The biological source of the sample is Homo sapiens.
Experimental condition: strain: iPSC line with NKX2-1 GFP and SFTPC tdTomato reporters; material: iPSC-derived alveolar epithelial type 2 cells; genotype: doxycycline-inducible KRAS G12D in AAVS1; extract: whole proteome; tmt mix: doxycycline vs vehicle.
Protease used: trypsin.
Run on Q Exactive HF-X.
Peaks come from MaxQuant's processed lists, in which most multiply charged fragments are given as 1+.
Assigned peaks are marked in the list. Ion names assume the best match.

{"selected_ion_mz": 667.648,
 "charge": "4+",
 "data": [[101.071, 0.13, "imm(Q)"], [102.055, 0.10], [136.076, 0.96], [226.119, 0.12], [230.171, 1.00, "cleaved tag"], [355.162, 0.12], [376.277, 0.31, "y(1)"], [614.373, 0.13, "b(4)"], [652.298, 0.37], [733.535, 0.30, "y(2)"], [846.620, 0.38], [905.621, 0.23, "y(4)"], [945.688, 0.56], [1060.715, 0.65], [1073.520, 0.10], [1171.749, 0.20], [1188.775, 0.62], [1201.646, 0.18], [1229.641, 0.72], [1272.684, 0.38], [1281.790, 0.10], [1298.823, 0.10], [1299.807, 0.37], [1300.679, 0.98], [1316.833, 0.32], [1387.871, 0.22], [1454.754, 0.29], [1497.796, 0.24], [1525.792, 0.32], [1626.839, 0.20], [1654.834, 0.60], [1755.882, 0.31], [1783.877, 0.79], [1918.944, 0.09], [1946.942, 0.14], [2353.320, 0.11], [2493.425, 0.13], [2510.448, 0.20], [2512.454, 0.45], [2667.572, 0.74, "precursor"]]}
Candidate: [+229.1629]-GLVDK[+229.1629]FNQGMVDTAK[+229.1629]K[+229.1629]
Match confidence: 90%
Modified residues: a TMT 6/10/11-plex tag on the N-terminus, a TMT 6/10/11-plex tag on K5, a TMT 6/10/11-plex tag on K15 and a TMT 6/10/11-plex tag on K16; Chemical formula: C108[13C]16H207N25[15N]4O32S; Calculated mass: 2666.5601 Da; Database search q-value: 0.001; Protein match: Protein disulfide isomerase CRELD2 (CRELD2, Q6UXH1); Position in protein: 36-51; Protein's organism: Homo sapiens; Neutral mass: 2666.563 Da